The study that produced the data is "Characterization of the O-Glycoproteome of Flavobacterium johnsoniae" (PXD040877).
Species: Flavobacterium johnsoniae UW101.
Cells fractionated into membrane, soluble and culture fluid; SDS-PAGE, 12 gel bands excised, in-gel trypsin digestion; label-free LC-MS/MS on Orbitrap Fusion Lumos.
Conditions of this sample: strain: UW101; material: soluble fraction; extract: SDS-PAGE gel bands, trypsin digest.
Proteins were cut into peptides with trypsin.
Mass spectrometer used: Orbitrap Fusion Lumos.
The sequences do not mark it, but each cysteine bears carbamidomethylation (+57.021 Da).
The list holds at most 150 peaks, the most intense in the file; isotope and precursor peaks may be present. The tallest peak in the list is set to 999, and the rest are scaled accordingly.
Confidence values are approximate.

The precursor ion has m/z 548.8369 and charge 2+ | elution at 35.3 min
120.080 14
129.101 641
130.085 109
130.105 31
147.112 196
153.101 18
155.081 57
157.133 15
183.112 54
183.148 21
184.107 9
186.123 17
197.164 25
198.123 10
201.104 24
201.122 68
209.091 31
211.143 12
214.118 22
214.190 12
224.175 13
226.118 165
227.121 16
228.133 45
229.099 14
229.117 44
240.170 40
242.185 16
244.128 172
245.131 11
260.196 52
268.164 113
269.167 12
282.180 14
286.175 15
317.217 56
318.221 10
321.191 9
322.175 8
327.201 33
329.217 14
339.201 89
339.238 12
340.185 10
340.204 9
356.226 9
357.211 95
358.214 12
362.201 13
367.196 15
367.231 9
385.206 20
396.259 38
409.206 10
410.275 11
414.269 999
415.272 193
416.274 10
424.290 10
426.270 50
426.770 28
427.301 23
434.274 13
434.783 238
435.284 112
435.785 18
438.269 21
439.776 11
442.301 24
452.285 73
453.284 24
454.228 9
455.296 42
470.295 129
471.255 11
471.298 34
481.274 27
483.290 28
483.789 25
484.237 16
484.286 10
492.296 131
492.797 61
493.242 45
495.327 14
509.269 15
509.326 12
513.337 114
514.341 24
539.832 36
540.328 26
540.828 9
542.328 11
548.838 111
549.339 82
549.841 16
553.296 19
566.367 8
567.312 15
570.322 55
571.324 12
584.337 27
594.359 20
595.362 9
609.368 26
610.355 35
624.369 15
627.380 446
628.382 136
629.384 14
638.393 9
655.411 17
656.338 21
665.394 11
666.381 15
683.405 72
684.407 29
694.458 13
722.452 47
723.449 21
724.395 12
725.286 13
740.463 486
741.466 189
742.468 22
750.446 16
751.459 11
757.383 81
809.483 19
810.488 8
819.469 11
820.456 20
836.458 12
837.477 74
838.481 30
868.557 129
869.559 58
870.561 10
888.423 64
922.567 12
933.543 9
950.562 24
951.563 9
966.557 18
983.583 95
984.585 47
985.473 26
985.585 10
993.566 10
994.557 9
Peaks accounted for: 129.10: y(1)-H2O+, 130.09: y(1)-NH3+, 130.11: y(1)-H2O+ M+1, 147.11: y(1)+, 155.08: int(PG), 186.12: int(NV-CO), 201.12: a(2)+, 214.12: int(NV), 228.13: int(IN), 229.12: b(2)+, 242.19: y(2)-H2O+, 244.13: int(DK), 245.13: int(DK) M+1, 260.20: y(2)+, 268.16: int(PGI), 269.17: int(PGI) M+1, 317.22: y(3)+, 318.22: y(3)+ M+1, 327.20: int(INV), 329.22: a(3)+, 339.20: b(3)-H2O+, 340.19: b(3)-NH3+, 340.20: b(3)-H2O+ M+1, 356.23: int(KIN), 357.21: b(3)+, 358.21: b(3)+ M+1, 367.23: int(VPGI), 396.26: y(4)-H2O+, 414.27: y(4)+, 415.27: y(4)+ M+1, 416.27: y(4)+ M+2, 426.27: y(8)-NH3++, 426.77: y(8)-NH3++ M+1, 434.78: y(8)++, 435.28: y(8)++ M+1, 435.79: y(8)++ M+2, 442.30: a(4)+, 452.29: b(4)-H2O+, 453.28: b(4)-H2O+ M+1, 455.30: int(KINV), 470.30: b(4)+, 471.26: int(DKIN), 471.30: b(4)+ M+1, 483.29: y(9)-H2O++, 483.79: y(9)-H2O++ M+1, 484.29: y(9)-H2O++ M+2, 492.30: y(9)++, 492.80: y(9)++ M+1, 513.34: y(5)+, 514.34: y(5)+ M+1, 539.83: parent-H2O++, 548.84: parent++, 549.34: parent++ M+1, 549.84: parent++ M+2, 567.31: b(5)-NH3+, 584.34: b(5)+, 610.36: y(6)-NH3+, 627.38: y(6)+, 628.38: y(6)+ M+1, 629.38: y(6)+ M+2, 655.41: a(6)+, 665.39: b(6)-H2O+, 666.38: b(6)-NH3+, 683.41: b(6)+, 684.41: b(6)+ M+1, 740.46: y(7)+, 741.47: y(7)+ M+1, 742.47: y(7)+ M+2, 809.48: a(8)+, 810.49: a(8)+ M+1, 819.47: b(8)-H2O+, 820.46: b(8)-NH3+, 837.48: b(8)+, 838.48: b(8)+ M+1, 868.56: y(8)+, 869.56: y(8)+ M+1, 870.56: y(8)+ M+2, 922.57: a(9)+, 933.54: b(9)-NH3+, 950.56: b(9)+, 951.56: b(9)+ M+1, 966.56: y(9)-NH3+, 983.58: y(9)+, 984.59: y(9)+ M+1, 985.59: y(9)+ M+2
Best candidate: LDKINVPGIK (secure, 99%)
PTMs: none; Cleavages seen: 9 of 9; Source protein: NADH-quinone oxidoreductase subunit F (nuoF, A5FKK2); Species: Flavobacterium johnsoniae; Termini: one end was not made by the enzyme